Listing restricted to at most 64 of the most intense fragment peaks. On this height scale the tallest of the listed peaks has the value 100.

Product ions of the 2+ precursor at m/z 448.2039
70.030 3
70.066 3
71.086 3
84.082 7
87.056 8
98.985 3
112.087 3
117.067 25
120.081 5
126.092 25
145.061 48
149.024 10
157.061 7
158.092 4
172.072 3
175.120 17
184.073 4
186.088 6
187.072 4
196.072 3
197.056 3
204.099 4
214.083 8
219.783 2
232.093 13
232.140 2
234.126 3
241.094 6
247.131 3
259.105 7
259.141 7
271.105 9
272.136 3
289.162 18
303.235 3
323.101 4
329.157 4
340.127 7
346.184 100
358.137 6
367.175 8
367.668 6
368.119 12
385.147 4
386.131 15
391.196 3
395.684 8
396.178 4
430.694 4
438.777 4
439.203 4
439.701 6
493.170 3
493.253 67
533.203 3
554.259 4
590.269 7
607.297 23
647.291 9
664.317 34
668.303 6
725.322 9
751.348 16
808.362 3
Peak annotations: 87.056 imm. N, 112.087 imm. R-17, 117.067 a2, 120.081 imm. F, 145.061 b2, 158.092 y1-17, 172.072 int(GN), 175.120 y1, 204.099 a3, 214.083 b3-18, 232.093 b3, 232.140 y2, 241.094 int(SGN-18), 247.131 y5(2+), 259.105 int(SGN), 271.105 b4-18, 272.136 y3-17, 289.162 y3, 329.157 y4-17, 346.184 y4, 367.175 y8-18(2+), 367.668 y8-17(2+), 385.147 b5-18, 386.131 b5-17, 395.684 y9-18(2+), 396.178 y9-17(2+), 439.203 precursor-18(2+), 493.253 y5, 533.203 b6-17, 590.269 y6-17, 607.297 y6, 647.291 y7-17, 664.317 y7, 751.348 y8, 808.362 y9
Sequence: SGSGNFGGGR
Chance of being right: 0.99
Other candidates: none
Elemental formula: C35H54N14O14 | Precursor mass error: -1.3 ppm | Explained intensity: 75% | Backbone bonds with an ion: 9 of 9 | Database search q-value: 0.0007 | Neutral mass: 894.393 Da | Order not shown by the fragments: none

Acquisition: The sample under study is from Homo sapiens. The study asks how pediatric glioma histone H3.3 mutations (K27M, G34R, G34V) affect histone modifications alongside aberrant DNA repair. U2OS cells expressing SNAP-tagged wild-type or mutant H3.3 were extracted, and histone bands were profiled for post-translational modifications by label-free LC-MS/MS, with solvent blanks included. Sample conditions: strain: U2OS; material: cells (histone gel bands from total extract). The sample was digested using trypsin. How were the spectra acquired? On Q Exactive HF, using HCD.